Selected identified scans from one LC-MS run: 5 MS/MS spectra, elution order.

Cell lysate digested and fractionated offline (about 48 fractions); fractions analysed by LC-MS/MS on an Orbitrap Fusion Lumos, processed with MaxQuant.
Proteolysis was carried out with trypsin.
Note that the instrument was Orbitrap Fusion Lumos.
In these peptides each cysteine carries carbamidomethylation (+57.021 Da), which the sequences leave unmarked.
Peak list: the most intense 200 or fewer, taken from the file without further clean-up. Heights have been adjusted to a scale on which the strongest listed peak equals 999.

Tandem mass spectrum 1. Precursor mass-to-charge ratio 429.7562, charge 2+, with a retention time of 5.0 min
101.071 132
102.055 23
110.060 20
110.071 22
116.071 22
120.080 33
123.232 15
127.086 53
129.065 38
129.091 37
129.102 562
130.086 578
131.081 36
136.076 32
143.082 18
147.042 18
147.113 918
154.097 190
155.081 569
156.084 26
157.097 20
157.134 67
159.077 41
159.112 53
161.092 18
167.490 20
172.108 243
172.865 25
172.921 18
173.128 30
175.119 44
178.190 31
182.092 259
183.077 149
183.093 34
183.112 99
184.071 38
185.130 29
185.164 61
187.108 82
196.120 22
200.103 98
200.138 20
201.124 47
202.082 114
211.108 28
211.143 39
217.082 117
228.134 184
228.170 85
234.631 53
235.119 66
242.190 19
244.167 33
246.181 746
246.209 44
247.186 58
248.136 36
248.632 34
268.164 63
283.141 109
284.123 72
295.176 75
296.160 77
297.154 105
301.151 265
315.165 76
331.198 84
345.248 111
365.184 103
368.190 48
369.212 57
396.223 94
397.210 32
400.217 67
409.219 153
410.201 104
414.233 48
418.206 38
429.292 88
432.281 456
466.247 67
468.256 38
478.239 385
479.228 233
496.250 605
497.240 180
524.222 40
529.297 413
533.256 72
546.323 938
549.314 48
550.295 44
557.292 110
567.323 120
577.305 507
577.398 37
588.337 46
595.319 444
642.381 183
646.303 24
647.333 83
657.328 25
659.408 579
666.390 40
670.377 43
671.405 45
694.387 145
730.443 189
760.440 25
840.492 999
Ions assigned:
147.113,y_1 +K
246.181,y_2 +V
345.248,y_3 +V
432.281,y_4 +S
546.323,y_5 +N
659.408,y_6 +L
730.443,y_7 +A
200.103,b_2 +QA
129.102,y_1-H2O
130.086,y_1-NH3
228.170,y_2-H2O
529.297,y_5-NH3
642.381,y_6-NH3
182.092,b_2-H2O
183.077,b_2-NH3
295.176,b_3-H2O
296.160,b_3-NH3
409.219,b_4-H2O
410.201,b_4-NH3
496.250,b_5-H2O
595.319,b_6-H2O
694.387,b_7-H2O
101.071,a_1
172.108,a_2
157.134,int(AL-CO)
159.112,int(SV-CO)
184.071,int(NS-H2O)
185.130,int(AL)
187.108,int(SV)
200.138,int(LN-CO)
202.082,int(NS)
228.134,int(LN)
283.141,int(NSV-H2O)
297.154,int(LNS-H2O)
301.151,int(NSV)
315.165,int(LNS)
400.217,int(NSVV)
414.233,int(LNSV)
183.093,b_2-H2O iso1
247.186,y_2 iso1
Peptide call: QALNSVVK, 99%

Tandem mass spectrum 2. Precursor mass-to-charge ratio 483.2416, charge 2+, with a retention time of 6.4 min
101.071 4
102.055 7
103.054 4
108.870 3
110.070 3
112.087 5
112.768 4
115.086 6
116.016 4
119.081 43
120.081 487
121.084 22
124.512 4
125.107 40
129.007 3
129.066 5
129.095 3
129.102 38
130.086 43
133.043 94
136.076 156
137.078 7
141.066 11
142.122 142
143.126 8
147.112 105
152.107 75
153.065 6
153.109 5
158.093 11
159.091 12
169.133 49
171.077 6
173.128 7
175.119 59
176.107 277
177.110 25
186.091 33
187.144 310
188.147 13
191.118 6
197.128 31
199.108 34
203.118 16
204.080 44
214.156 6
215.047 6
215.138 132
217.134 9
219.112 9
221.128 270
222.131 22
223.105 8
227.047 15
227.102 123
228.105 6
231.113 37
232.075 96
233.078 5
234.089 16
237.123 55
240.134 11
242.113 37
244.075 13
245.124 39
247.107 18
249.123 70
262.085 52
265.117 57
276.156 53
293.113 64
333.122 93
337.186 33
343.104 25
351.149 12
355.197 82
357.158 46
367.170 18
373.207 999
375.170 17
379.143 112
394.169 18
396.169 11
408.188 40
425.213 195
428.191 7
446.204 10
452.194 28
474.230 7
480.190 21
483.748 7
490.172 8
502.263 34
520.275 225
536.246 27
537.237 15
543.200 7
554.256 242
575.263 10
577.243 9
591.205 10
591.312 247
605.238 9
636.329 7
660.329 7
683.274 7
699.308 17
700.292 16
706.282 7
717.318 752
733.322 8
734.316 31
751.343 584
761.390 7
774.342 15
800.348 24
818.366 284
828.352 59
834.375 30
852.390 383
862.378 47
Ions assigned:
147.112,y_1 +K
276.156,y_2 +E
373.207,y_3 +P
520.275,y_4 +F
591.312,y_5 +A
751.343,y_6 +C
852.390,y_7 +T
215.138,b_2 +LT
375.170,b_3 +C
446.204,b_4 +A
129.102,y_1-H2O
130.086,y_1-NH3
355.197,y_3-H2O
502.263,y_4-H2O
734.316,y_6-NH3
367.170,y_6-H2O++
834.375,y_7-H2O
197.128,b_2-H2O
357.158,b_3-H2O
428.191,b_4-H2O
575.263,b_5-H2O
187.144,a_2
474.230,precursor-H2O++
191.118,int(AF-CO)
199.108,int(PE-CO)
204.080,int(CA-CO)
219.112,int(AF)
227.102,int(PE)
232.075,int(CA)
234.089,int(TC-CO)
244.075,int(TC-H2O)
262.085,int(TC)
333.122,int(TCA)
379.143,int(CAF)
480.190,int(TCAF)
102.055,E immonium
120.081,F immonium
133.043,C(cam) immonium
121.084,F immonium iso1
188.147,a_2 iso1
228.105,int(PE) iso1
233.078,int(CA) iso1
Peptide call: LTCAFPEK, 99%

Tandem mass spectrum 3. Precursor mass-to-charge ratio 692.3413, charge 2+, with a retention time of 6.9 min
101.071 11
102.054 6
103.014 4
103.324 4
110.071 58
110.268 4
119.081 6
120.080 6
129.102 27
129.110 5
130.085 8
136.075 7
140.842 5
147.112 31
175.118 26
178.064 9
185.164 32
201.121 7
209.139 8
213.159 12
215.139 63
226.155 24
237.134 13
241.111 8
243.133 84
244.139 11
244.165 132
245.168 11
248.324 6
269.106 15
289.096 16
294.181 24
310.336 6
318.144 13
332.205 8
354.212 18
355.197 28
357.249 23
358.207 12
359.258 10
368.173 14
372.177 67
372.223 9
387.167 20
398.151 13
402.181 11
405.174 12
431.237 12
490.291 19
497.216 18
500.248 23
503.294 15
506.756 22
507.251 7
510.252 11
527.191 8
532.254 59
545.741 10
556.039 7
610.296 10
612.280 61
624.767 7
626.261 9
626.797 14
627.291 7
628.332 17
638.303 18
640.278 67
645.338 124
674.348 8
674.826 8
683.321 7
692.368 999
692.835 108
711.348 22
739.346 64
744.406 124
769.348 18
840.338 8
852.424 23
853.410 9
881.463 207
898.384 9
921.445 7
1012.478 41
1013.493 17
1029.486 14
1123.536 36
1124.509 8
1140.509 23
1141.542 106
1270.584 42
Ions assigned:
147.112,y_1 +K
244.165,y_2 +P
372.223,y_3 +Q
532.254,y_4 +C
645.338,y_5 +L
744.406,y_6 +V
881.463,y_7 +H
506.756,y_8++ +M
1141.542,y_9 +E
1270.584,y_10 +E
243.133,b_2 +LE
372.177,b_3 +E
640.278,b_5 +MH
739.346,b_6 +V
852.424,b_7 +L
1140.509,b_9 +CQ
129.102,y_1-H2O
130.085,y_1-NH3
226.155,y_2-H2O
354.212,y_3-H2O
355.197,y_3-NH3
1123.536,y_9-H2O
1124.509,y_9-NH3
626.797,y_10-H2O++
627.291,y_10-NH3++
215.139,a_2
612.280,a_5
711.348,a_6
185.164,int(VL-CO)
209.139,int(HV-CO)
213.159,int(VL)
237.134,int(HV)
241.111,int(MH-CO)
269.106,int(MH)
289.096,int(CQ)
368.173,int(MHV)
398.151,int(EMH)
402.181,int(LCQ)
497.216,int(EMHV)
527.191,int(EEMH)
101.071,Q immonium
102.054,E immonium
110.071,H immonium
244.139,b_2 iso1
245.168,y_2 iso1
Peptide call: LEEMHVLCQPK, 99%

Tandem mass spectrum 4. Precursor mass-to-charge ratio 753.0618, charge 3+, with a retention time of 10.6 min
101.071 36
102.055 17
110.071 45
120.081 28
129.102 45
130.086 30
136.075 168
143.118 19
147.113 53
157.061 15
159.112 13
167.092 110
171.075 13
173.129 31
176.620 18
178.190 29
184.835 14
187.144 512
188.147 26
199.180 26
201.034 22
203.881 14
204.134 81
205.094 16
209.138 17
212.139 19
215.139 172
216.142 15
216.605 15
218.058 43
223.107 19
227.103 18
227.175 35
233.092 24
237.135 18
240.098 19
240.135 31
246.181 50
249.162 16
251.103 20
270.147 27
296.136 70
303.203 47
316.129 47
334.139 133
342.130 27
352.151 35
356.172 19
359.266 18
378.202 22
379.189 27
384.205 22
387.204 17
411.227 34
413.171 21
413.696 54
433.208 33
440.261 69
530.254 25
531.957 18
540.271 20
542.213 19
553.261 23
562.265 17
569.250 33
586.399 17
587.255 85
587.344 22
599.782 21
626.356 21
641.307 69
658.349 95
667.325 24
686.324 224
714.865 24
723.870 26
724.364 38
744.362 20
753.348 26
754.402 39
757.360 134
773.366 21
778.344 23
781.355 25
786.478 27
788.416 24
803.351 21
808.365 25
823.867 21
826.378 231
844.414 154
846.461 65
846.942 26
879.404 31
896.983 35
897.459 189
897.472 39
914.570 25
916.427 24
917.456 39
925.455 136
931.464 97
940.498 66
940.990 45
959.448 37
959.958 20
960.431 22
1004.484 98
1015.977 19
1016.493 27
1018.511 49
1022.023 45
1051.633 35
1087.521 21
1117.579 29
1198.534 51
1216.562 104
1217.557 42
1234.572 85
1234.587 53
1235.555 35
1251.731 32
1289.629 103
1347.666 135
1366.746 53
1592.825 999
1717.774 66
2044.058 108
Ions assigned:
147.113,y_1 +K
246.181,y_2 +V
359.266,y_3 +L
586.399,y_5 +NL
786.478,y_7 +AE
914.570,y_8 +K
1051.633,y_9 +H
1251.731,y_11 +AE
626.356,y_11++
1366.746,y_12 +D
1592.825,y_14 +PE
846.461,y_15++ +V
896.983,y_16++ +T
940.498,y_17++ +S
1022.023,y_18++ +Y
215.139,b_2 +TL
378.202,b_3 +Y
129.102,y_1-H2O
130.086,y_1-NH3
788.416,y_14-NH3++
187.144,a_2
334.139,int(YST-H2O)
342.130,int(PED)
352.151,int(YST)
413.171,int(PEDA)
542.213,int(PEDAE)
102.055,E immonium
110.071,H immonium
136.075,Y immonium
188.147,a_2 iso1
216.142,b_2 iso1
Peptide call: TLYSTVPEDAEHKAENLLVK, 99%

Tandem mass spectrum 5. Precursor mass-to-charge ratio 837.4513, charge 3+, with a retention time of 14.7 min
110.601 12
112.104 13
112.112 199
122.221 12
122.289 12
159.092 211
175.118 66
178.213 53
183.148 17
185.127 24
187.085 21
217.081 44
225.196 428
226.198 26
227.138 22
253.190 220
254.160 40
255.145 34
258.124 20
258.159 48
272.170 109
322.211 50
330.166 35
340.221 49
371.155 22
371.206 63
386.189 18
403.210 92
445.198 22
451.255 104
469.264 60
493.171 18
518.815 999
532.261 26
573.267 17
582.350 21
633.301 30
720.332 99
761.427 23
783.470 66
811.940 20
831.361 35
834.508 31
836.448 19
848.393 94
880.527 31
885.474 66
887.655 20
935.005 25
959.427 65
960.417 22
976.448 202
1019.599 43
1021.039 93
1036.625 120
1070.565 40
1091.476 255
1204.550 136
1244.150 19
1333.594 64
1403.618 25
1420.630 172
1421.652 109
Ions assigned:
175.118,y_1 +R
783.470,y_7
1036.625,y_9 +PR
518.815,y_9++
761.427,y_14++
811.940,y_15++ +T
885.474,y_16++ +F
935.005,y_17++ +V
1021.039,y_19++ +GD
1070.565,y_20++ +V
185.127,b_2 +LA
371.206,b_3 +W
1019.599,y_9-NH3
159.092,W immonium
Peptide call: LAWVGDVFTTTPADPRPLTSPLR, 85%; alternatively LAWVGDVFTTTPADPRPLTSLPR, 5%